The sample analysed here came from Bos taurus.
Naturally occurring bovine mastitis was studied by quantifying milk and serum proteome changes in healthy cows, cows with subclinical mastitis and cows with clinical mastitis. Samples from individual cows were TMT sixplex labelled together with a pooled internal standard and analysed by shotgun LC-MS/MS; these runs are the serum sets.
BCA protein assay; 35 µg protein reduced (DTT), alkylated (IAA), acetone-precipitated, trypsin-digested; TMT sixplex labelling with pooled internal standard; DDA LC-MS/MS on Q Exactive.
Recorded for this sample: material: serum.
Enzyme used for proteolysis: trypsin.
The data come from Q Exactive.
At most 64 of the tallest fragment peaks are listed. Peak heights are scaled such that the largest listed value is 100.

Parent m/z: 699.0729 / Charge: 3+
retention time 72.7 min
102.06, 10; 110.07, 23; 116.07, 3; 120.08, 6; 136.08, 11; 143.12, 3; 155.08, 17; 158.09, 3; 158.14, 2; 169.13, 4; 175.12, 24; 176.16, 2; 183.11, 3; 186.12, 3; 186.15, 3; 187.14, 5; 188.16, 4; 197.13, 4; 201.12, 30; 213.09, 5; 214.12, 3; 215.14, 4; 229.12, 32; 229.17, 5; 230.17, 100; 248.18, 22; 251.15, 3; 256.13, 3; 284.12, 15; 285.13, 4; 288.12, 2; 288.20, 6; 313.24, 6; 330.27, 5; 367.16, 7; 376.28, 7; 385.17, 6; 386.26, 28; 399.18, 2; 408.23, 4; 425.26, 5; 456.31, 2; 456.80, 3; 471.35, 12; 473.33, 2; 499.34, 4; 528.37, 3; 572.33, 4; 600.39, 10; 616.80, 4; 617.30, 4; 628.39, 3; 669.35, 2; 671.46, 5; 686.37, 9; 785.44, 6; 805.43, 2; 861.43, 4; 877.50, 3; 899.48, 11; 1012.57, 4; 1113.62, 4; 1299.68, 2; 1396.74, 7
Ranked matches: {"VELK[TMT6plex]PGETLNVNFHLR": "90%"}
Elemental formula: C92[13C]4H156N25[15N]O26; Monoisotopic mass: 2094.1789 Da; Bond coverage: 13 of 15; Stretches of unproven order: V1-E2, G6-E7
Identified fragments:
102.06, 10 [immonium E]; 110.07, 23 [immonium H]; 116.07, 3 [?]; 120.08, 6 [immonium F]; 136.08, 11 [?]; 143.12, 3 [?]; 155.08, 17 [?]; 158.09, 3 [y1-NH3]; 158.14, 2 [?]; 169.13, 4 [?]; 175.12, 24 [y1]; 176.16, 2 [?]; 183.11, 3 [?]; 186.12, 3 [?]; 186.15, 3 [?]; 187.14, 5 [?]; 188.16, 4 [?]; 197.13, 4 [?]; 201.12, 30 [a2]; 213.09, 5 [?]; 214.12, 3 [?]; 215.14, 4 [?]; 229.12, 32 [b2]; 229.17, 5 [?]; 230.17, 100 [whole tag]; 248.18, 22 [?]; 251.15, 3 [?]; 256.13, 3 [?]; 284.12, 15 [int(PGE)]; 285.13, 4 [?]; 288.12, 2 [int(GET)]; 288.20, 6 [y2]; 313.24, 6 [?]; 330.27, 5 [?]; 367.16, 7 [?]; 376.28, 7 [?]; 385.17, 6 [int(PGET)]; 386.26, 28 [?]; 399.18, 2 [int(NFH)]; 408.23, 4 [y3-NH3]; 425.26, 5 [y3]; 456.31, 2 [?]; 456.80, 3 [?]; 471.35, 12 [?]; 473.33, 2 [?]; 499.34, 4 [?]; 528.37, 3 [?]; 572.33, 4 [y4]; 600.39, 10 [int(ELK[TMT6plex])]; 616.80, 4 [?]; 617.30, 4 [?]; 628.39, 3 [?]; 669.35, 2 [y5-NH3]; 671.46, 5 [?]; 686.37, 9 [y5]; 785.44, 6 [y6]; 805.43, 2 [?]; 861.43, 4 [?]; 877.50, 3 [y13++]; 899.48, 11 [y7]; 1012.57, 4 [y8]; 1113.62, 4 [y9]; 1299.68, 2 [y11]; 1396.74, 7 [y12]